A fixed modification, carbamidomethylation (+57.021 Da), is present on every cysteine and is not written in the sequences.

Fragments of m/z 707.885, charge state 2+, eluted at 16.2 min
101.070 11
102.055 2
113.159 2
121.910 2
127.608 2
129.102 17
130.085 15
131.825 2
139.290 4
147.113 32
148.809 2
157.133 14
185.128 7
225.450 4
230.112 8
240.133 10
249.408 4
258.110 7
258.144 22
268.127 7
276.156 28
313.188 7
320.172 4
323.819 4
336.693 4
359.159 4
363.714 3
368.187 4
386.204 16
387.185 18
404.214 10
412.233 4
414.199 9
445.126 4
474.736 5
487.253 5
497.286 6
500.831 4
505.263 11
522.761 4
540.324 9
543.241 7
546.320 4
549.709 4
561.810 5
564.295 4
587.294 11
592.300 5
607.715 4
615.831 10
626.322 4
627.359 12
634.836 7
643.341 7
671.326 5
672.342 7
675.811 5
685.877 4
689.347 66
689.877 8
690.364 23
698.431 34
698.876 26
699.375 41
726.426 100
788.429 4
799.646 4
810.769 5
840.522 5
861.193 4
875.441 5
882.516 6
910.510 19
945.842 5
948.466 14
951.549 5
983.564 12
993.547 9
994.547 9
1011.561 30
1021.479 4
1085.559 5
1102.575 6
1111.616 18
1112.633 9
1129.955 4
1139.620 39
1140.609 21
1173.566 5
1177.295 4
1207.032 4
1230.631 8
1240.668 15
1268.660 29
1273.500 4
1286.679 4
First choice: ALQARSVPSTQEK - almost certain
Modified residues: none; Chemical formula: C59H103N19O21; Monoisotopic mass: 1413.7576 Da; Matched intensity: 74%; Cleavages seen: 10 of 12; Residues whose order the peaks leave open: A1-L2, A4-R5
Annotation: y1 147.11; y2 276.16; y3 404.21; y4 505.26; y5 592.30; y6 689.35; y8 875.44; y10 1102.58; y11 1230.63; y11++ 615.83; b2 185.13; b3 313.19; b5 540.32; b6 627.36; b7 726.43; b7++ 363.71; b9 910.51; b10 1011.56; b11 1139.62; b12 1268.66; b12++ 634.84; y1-H2O 129.10; y1-NH3 130.09; y2-H2O 258.14; y3-H2O 386.20; y3-NH3 387.19; y4-H2O 487.25; y10-NH3 1085.56; b10-H2O 993.55; b10-NH3 994.55; b10-H2O++ 497.29; b12-NH3++ 626.32; a2 157.13; a7 698.43; a9 882.52; a10 983.56; a11 1111.62; a12 1240.67; p-H2O++ 698.88; p-NH3++ 699.38; internal TQ 230.11; internal QE 258.11; internal TQE 359.16; internal PSTQ 414.20; internal PSTQE 543.24; Imm-Q 101.07; Imm-E 102.06

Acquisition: Sample details: run type: standard. Method used for fragmentation: HCD. Origin: chemical peptide synthesis.